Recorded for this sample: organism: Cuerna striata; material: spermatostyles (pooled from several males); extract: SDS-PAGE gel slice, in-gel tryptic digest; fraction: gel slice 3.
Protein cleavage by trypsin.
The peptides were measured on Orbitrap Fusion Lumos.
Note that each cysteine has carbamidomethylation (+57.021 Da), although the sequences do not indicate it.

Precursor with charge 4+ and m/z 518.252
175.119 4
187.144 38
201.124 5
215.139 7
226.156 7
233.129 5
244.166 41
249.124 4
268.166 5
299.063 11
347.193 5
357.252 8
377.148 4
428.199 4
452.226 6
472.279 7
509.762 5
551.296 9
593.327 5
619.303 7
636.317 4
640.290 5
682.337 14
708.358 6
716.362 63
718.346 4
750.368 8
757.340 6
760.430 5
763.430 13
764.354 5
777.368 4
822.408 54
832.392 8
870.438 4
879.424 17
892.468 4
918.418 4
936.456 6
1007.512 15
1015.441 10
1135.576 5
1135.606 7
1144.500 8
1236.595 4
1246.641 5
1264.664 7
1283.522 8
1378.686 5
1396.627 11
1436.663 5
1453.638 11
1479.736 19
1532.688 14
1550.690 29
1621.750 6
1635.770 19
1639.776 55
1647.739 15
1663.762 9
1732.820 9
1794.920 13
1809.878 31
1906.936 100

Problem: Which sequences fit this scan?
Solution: YPGLCTNEKDEYKDIPK, 0.99

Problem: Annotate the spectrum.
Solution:
226.156  y2-H2O+
233.129  a2+
244.166  y2+
268.166  int(PGL)
357.252  y3+
428.199  int(PGLC)
472.279  y4+
636.317  y16+++
763.430  y6+
892.468  y7+
1007.512  y8+
1135.606  y9+
1246.641  y10-H2O+
1264.664  y10+
1378.686  y11+
1479.736  y12+
1621.750  y13-H2O+
1639.776  y13+
1809.878  y15+
1906.936  y16+

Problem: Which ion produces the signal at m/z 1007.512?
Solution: That peak, m/z 1007.512, is y8+: the last 8 residues (DEYKDIPK), charge 1+.

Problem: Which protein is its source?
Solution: SCP domain-containing protein (g.18531, A0A1B6FUP8, Cuerna arida), residues 265 to 281 (other genes whose proteins hold it: 2).